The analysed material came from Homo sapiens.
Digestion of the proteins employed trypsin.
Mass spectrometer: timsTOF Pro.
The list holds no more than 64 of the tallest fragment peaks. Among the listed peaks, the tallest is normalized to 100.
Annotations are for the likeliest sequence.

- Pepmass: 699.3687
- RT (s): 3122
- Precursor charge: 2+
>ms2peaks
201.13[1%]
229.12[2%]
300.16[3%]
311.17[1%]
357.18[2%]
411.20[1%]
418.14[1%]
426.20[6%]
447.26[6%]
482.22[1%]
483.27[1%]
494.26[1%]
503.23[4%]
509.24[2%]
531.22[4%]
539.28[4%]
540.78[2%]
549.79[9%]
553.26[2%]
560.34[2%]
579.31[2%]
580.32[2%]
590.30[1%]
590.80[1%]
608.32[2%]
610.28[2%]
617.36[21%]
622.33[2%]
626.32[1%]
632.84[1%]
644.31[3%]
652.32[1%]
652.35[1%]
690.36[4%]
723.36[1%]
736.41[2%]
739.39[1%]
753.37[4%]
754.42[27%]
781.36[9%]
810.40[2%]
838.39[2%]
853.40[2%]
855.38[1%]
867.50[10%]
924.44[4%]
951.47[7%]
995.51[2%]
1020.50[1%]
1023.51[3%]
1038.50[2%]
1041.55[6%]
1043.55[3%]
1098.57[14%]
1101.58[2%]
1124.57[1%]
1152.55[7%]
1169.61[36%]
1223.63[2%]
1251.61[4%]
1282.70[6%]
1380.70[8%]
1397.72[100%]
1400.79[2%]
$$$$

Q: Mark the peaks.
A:
447.26: y4
560.34: y5
617.36: y6
754.42: y7
867.50: y8
1041.55: y9
1098.57: y10
549.79: y10++
1169.61: y11
1282.70: y12
229.12: b2
300.16: b3
357.18: b4
531.22: b5
644.31: b6
781.36: b7
838.39: b8
951.47: b9
1038.50: b10
1152.55: b11
1251.61: b12
626.32: b12++
736.41: y7-H2O
540.78: y10-H2O++
632.84: y12-H2O++
1020.50: b10-H2O
201.13: a2
503.23: a5
753.37: a7
810.40: a8
1223.63: a12
690.36: parent-H2O++
1397.72: parent
482.22: internal-GC(pam)IH

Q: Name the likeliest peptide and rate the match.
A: DLAGC(pam)IHGLSNVK - 0.99

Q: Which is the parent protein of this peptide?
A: Isocitrate dehydrogenase [NADP], mitochondrial (IDH2, P48735), residues 414 to 426.

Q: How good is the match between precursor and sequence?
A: theoretical_mz=699.3639; error=+6.8 ppm.